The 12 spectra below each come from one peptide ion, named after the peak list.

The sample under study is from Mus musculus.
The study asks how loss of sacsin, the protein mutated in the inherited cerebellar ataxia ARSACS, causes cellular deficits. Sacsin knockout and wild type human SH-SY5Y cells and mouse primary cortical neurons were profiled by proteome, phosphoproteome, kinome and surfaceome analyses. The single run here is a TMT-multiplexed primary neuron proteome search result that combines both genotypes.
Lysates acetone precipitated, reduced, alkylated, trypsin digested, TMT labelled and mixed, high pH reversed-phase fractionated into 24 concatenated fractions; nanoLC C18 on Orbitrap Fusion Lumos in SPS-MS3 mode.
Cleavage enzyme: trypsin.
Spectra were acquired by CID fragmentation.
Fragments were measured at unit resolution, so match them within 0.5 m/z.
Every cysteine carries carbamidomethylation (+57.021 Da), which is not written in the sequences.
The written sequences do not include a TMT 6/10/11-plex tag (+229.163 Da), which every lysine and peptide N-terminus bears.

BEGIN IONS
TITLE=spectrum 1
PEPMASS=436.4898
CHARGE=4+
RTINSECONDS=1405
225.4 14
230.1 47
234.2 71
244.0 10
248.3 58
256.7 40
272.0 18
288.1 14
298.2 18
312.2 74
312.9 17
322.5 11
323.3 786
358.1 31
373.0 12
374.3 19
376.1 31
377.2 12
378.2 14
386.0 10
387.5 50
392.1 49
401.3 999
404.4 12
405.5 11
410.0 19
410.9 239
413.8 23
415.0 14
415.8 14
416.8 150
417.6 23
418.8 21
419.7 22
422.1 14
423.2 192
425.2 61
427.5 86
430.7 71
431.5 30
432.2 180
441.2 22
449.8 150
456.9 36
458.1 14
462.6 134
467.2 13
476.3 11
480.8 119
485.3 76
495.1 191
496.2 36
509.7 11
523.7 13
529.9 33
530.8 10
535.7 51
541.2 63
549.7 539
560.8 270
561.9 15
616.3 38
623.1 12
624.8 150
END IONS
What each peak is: 323.3 -> y3(2+), 423.2 -> y5(2+), 432.2 -> precursor-18(4+), 449.8 -> b5(2+), 462.6 -> y9(3+), 480.8 -> y6(2+), 485.3 -> b6(2+), 495.1 -> b2, 496.2 -> b2 isotope, 549.7 -> b7(2+), 560.8 -> y7(2+), 624.8 -> y8(2+)
Best hit: QHQCDAELRK
Match confidence: 99%
Species: Mus musculus

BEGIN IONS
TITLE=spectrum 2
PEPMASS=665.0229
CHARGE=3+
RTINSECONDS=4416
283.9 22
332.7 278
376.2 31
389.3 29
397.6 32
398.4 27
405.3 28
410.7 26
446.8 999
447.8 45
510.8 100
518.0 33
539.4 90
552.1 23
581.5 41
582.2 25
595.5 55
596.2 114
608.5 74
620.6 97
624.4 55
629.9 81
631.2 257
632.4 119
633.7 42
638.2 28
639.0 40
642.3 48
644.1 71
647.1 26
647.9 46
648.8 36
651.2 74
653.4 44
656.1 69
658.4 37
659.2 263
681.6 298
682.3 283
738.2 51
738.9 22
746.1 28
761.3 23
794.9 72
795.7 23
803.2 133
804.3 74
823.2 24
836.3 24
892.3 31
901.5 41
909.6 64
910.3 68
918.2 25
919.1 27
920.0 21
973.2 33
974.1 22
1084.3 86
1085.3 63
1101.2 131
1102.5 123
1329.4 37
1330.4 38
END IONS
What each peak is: 332.7 -> b3(2+), 446.8 -> b5(2+), 510.8 -> b6(2+), 518.0 -> y4, 539.4 -> b7(2+), 596.2 -> b8(2+), 631.2 -> y5, 647.1 -> b3-17, 659.2 -> precursor-18(3+), 681.6 -> b10(2+), 738.2 -> b11(2+), 746.1 -> y6, 794.9 -> b12(2+), 803.2 -> y7, 892.3 -> b5, 973.2 -> y9, 974.1 -> y9 isotope, 1084.3 -> y10-17, 1085.3 -> y10-17 isotope, 1101.2 -> y10, 1329.4 -> y12, 1330.4 -> y12 isotope
Best hit: RYDLDQGLGDLLTER
Match confidence: 99%
Species: Mus musculus

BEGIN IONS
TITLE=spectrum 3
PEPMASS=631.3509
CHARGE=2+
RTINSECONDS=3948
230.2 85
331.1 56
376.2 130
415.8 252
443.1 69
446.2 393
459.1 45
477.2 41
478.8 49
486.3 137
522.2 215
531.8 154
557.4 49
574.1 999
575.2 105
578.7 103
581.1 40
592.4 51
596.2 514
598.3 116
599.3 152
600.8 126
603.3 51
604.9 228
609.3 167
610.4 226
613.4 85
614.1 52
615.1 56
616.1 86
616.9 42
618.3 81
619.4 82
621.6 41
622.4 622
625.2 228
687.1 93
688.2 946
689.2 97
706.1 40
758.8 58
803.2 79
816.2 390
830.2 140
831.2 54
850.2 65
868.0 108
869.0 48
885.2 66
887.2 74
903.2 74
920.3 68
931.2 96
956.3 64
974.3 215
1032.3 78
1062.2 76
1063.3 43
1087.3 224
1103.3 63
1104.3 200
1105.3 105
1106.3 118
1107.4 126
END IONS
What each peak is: 331.1 -> b1, 446.2 -> y4, 459.1 -> b2, 574.1 -> b3, 622.4 -> precursor-18(2+), 687.1 -> b4, 688.2 -> y6, 689.2 -> y6 isotope, 803.2 -> y7, 816.2 -> b5, 885.2 -> b6-18, 903.2 -> b6, 931.2 -> y8, 956.3 -> b7-18, 974.3 -> b7, 1087.3 -> b8
Best hit: TQDLESALR
Match confidence: 99%
Species: Mus musculus

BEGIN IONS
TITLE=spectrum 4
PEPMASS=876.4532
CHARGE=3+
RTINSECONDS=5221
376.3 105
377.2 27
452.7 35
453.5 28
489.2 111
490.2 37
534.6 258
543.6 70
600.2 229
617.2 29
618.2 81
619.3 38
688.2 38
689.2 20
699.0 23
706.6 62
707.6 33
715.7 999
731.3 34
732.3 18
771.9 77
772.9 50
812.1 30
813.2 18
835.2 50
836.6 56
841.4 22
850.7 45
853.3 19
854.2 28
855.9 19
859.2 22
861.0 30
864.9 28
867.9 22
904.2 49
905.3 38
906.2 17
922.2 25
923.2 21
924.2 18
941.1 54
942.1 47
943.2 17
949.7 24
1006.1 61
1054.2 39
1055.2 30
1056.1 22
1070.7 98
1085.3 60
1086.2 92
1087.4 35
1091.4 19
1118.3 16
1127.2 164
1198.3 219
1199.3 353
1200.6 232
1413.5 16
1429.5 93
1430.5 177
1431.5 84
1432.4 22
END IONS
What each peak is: 376.3 -> y1, 377.2 -> y1 isotope, 489.2 -> y2, 600.2 -> y3-18 or b3-17, 617.2 -> b3, 618.2 -> y3, 619.3 -> y3 isotope, 688.2 -> b4, 689.2 -> b4 isotope, 715.7 -> y10(2+), 731.3 -> y4, 732.3 -> y4 isotope, 771.9 -> y11(2+), 835.2 -> b5, 904.2 -> b6-18, 922.2 -> b6, 1006.1 -> y15(2+), 1085.3 -> b7, 1198.3 -> b8, 1429.5 -> y10
Best hit: CQVAFSYLPQNDDELELK
Match confidence: 99%
Species: Mus musculus

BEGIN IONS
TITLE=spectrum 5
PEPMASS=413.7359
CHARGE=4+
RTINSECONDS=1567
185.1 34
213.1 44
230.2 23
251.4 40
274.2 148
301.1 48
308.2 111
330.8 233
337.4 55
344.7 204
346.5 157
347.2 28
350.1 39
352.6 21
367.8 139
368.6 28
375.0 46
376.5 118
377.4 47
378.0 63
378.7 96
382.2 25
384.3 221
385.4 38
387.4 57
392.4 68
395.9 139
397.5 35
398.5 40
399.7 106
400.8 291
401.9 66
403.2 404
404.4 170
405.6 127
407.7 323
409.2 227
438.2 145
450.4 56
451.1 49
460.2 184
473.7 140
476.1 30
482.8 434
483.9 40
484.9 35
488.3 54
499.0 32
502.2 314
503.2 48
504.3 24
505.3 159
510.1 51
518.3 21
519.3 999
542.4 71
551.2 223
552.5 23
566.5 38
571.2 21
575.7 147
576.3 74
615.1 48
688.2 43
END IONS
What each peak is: 274.2 -> y2, 301.1 -> b1, 308.2 -> y5(2+), 344.7 -> b4(2+), 367.8 -> y6-18(2+) or y9(3+), 384.3 -> b8(3+) or b5-18(2+), 403.2 -> y3, 409.2 -> precursor-18(4+), 438.2 -> b2, 473.7 -> y8-18(2+), 482.8 -> y8(2+), 502.2 -> y4, 503.2 -> y4 isotope, 519.3 -> b7(2+), 551.2 -> b3 or y9(2+), 575.7 -> b8(2+)
Best hit: AHLHPDHLVEVR
Match confidence: 99%
Species: Mus musculus

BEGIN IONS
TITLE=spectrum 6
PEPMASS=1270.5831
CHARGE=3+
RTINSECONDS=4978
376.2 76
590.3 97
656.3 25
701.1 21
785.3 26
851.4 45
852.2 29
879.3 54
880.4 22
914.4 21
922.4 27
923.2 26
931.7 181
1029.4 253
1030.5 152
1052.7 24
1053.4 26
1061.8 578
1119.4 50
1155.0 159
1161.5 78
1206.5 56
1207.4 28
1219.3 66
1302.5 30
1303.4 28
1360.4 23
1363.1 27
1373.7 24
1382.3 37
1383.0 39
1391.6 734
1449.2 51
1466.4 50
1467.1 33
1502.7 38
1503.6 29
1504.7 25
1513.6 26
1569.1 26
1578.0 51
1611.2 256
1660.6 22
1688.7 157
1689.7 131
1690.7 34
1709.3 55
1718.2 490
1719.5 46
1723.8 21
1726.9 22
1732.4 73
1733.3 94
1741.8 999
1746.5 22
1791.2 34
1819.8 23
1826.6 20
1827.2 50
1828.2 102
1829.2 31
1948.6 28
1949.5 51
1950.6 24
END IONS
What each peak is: 376.2 -> y1, 590.3 -> y3, 656.3 -> b4, 785.3 -> b5, 851.4 -> y13(2+), 879.3 -> y6, 880.4 -> y6 isotope, 914.4 -> b6, 931.7 -> y14(2+), 1029.4 -> b7, 1030.5 -> b7 isotope, 1061.8 -> y16(2+), 1119.4 -> y17(2+), 1155.0 -> y18(2+), 1206.5 -> y9, 1207.4 -> y9 isotope, 1219.3 -> y19(2+), 1302.5 -> b21(2+), 1363.1 -> y22(2+), 1373.7 -> b11, 1502.7 -> b12, 1503.6 -> b12 isotope, 1513.6 -> y25(2+), 1688.7 -> b14, 1689.7 -> b14 isotope, 1718.2 -> b29(2+), 1819.8 -> b15
Best hit: VPTEEEDGSSLEADMECPNQRPTESSDVDK
Match confidence: 99%
Species: Mus musculus

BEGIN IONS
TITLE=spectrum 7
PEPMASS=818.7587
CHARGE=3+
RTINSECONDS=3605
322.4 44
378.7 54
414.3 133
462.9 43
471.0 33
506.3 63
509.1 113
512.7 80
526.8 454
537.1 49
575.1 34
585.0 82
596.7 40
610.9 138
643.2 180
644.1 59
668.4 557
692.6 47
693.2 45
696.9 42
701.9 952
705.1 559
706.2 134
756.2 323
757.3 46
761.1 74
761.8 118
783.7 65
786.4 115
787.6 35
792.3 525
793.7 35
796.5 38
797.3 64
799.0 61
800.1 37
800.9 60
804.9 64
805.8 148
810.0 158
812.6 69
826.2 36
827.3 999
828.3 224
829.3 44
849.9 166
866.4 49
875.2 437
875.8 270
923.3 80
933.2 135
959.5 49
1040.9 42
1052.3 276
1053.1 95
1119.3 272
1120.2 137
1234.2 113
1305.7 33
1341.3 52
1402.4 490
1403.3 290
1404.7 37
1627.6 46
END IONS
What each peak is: 378.7 -> b4(2+), 414.3 -> b5(2+), 526.8 -> b7(2+), 537.1 -> y4, 575.1 -> b8(2+), 610.9 -> b9(2+), 643.2 -> b3, 668.4 -> b10(2+), 692.6 -> y13-18(2+), 696.9 -> b11(2+), 701.9 -> y13(2+), 705.1 -> y6, 706.2 -> y6 isotope, 756.2 -> b4, 757.3 -> b4 isotope, 761.8 -> b12(2+), 805.8 -> y15-17(2+) or y15-18(2+), 810.0 -> b13-18(2+) or b13-17(2+), 812.6 -> precursor-18(3+), 827.3 -> b5, 828.3 -> b5 isotope, 849.9 -> y16(2+), 866.4 -> b14-18(2+), 875.2 -> b14(2+), 933.2 -> y8, 959.5 -> b16(2+), 1040.9 -> b17(2+), 1052.3 -> b7, 1053.1 -> b7 isotope, 1119.3 -> y10, 1120.2 -> y10 isotope, 1234.2 -> y11, 1402.4 -> y13, 1403.3 -> y13 isotope, 1627.6 -> y15
Best hit: YLHLAPQPADGEDLPAYQAR
Match confidence: 99%

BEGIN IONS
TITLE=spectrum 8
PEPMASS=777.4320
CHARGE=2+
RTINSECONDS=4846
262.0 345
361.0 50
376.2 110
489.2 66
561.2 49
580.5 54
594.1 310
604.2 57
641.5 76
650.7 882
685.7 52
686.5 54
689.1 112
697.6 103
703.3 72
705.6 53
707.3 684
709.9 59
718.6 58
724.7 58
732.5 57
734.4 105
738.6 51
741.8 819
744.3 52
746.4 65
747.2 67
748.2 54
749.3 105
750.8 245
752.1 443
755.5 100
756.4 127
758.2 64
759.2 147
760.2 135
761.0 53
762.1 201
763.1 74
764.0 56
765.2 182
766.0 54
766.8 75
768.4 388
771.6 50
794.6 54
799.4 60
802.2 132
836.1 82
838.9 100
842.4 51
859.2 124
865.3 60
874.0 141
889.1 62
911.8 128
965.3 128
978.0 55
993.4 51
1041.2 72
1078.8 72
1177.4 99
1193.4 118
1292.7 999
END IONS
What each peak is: 262.0 -> y2, 361.0 -> b1, 561.2 -> b3, 689.1 -> b4, 752.1 -> y6, 768.4 -> precursor-18(2+), 802.2 -> b5, 865.3 -> y7, 965.3 -> b6, 993.4 -> y8, 1177.4 -> b8, 1193.4 -> y10, 1292.7 -> b9
Best hit: MSLQLYLVDSR
Match confidence: 99%
Species: Mus musculus

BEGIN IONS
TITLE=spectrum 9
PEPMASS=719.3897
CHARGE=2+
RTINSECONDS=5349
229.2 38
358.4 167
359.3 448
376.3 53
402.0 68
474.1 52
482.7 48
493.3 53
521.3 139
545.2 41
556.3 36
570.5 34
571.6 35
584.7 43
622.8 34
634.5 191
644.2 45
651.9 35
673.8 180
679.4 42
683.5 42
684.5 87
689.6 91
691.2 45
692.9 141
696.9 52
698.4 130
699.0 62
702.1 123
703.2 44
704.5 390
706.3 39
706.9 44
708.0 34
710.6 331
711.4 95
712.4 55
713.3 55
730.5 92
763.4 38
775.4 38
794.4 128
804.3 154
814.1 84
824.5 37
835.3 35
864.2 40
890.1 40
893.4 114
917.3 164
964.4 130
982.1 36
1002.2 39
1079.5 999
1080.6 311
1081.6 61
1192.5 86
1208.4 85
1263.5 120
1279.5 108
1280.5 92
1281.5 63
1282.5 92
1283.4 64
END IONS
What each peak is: 229.2 -> y2-17, 358.4 -> b1, 359.3 -> y3, 474.1 -> y4, 493.3 -> a2, 521.3 -> b2, 545.2 -> y5, 634.5 -> b3, 644.2 -> y6, 710.6 -> precursor-18(2+), 794.4 -> b4, 804.3 -> y7, 893.4 -> b5, 917.3 -> y8, 964.4 -> b6, 1079.5 -> b7, 1192.5 -> b8, 1263.5 -> b9
Best hit: QYLCVADLAR
Match confidence: 99%
Species: Mus musculus

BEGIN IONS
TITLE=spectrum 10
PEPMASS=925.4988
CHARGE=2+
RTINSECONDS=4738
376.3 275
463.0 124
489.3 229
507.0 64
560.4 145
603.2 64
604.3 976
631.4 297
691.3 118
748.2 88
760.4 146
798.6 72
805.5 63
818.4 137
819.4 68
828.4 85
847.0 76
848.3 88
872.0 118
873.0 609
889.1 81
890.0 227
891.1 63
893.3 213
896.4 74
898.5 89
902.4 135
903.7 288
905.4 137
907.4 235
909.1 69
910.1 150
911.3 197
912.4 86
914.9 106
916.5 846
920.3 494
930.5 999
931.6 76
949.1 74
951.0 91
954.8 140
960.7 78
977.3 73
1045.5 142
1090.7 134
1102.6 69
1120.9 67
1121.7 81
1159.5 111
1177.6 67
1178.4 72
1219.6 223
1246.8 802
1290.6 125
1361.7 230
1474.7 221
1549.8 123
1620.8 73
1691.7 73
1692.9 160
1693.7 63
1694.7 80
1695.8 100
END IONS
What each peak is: 376.3 -> y1, 489.3 -> b3 or y2, 560.4 -> y3, 604.3 -> b4, 631.4 -> y4, 691.3 -> b5, 748.2 -> b6, 760.4 -> y5, 805.5 -> b7, 902.4 -> b8-18, 916.5 -> precursor-18(2+), 920.3 -> b8, 930.5 -> y7, 931.6 -> y7 isotope, 977.3 -> b9, 1045.5 -> y8, 1102.6 -> y9, 1219.6 -> b11, 1246.8 -> y11, 1290.6 -> b12, 1361.7 -> y12, 1474.7 -> b14, 1549.8 -> y14
Best hit: ATSDSGGDGLEAALK
Match confidence: 99%
Species: Mus musculus

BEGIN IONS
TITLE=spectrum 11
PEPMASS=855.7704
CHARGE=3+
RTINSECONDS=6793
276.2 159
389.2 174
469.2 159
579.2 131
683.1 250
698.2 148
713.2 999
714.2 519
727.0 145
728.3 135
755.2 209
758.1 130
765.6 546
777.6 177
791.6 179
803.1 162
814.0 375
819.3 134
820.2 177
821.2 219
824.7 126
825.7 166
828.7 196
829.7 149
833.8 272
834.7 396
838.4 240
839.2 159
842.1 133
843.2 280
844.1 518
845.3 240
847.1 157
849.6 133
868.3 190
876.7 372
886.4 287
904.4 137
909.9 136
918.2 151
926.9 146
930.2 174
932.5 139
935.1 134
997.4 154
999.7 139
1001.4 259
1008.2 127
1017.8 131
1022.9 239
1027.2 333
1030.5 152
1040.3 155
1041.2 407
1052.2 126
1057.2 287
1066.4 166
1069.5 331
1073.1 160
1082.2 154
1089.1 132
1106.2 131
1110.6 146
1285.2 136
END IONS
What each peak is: 276.2 -> y2, 389.2 -> y3, 698.2 -> b11(2+), 713.2 -> b5, 714.2 -> b5 isotope, 814.0 -> y6, 876.7 -> b14(2+), 926.9 -> y15(2+), 1040.3 -> y8-17, 1057.2 -> y8, 1089.1 -> b17(2+), 1285.2 -> y10
Best hit: AELGIPLEEVDLNEM[+15.9949]DYLTR
Match confidence: 90%
Species: Mus musculus

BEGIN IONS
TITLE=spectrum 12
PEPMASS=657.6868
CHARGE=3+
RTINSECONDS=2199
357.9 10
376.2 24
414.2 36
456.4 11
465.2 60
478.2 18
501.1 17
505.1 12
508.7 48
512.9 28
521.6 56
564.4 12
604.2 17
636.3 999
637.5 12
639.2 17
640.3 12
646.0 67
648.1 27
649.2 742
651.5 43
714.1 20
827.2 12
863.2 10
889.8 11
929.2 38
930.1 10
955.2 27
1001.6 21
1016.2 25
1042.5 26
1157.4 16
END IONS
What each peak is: 465.2 -> y8(2+), 508.7 -> y9(2+), 521.6 -> b7(2+), 651.5 -> precursor-18(3+), 929.2 -> y8, 930.1 -> y8 isotope, 955.2 -> b6, 1016.2 -> y9, 1042.5 -> b7
Best hit: IEQNLQSPTQQQTAR
Match confidence: 90%
Species: Mus musculus